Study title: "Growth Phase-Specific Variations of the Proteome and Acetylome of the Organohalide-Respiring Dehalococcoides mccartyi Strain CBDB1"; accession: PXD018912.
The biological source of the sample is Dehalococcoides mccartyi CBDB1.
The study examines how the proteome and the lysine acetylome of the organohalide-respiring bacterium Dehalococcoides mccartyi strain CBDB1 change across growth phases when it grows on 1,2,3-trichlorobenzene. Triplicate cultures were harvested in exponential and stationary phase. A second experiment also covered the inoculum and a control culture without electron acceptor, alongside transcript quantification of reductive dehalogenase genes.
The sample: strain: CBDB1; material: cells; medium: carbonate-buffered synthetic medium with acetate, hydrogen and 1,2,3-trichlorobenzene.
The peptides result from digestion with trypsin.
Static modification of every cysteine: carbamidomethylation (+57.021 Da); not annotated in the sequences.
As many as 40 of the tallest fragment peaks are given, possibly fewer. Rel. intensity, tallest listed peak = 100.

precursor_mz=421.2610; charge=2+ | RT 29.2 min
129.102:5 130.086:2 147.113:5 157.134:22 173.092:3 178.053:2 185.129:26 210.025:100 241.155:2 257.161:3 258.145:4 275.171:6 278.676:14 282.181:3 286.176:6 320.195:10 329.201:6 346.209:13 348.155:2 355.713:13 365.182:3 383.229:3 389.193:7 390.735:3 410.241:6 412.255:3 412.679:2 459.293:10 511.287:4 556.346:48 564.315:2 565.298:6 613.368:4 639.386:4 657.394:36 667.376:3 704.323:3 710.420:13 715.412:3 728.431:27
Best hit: IATPLAQK
Certainty: 0.99
PTMs: none; Molecular formula: C38H68N10O11; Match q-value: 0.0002; Protein match: Hydrogenase, group 3, VhuA subunit (cbdbA597, A0A916KM26); Position in protein: 308-315; Precursor neutral mass: 840.507 Da; Order not fixed by the main ion series: none
Assigned peaks:
129.10,y1-H2O
130.09,y1-NH3
147.11,y1
157.13,a2
173.09,AT internal
185.13,b2
257.16,y2-H2O
258.15,y2-NH3
275.17,y2
278.68,y5++
282.18,PLA internal
286.18,b3
320.20,y6-H2O++
329.20,y6++
346.21,y3
355.71,y7-H2O++
383.23,b4
410.24,PLAQ internal
412.26,p-H2O++
459.29,y4
556.35,y5
639.39,y6-H2O
657.39,y6
710.42,y7-H2O
728.43,y7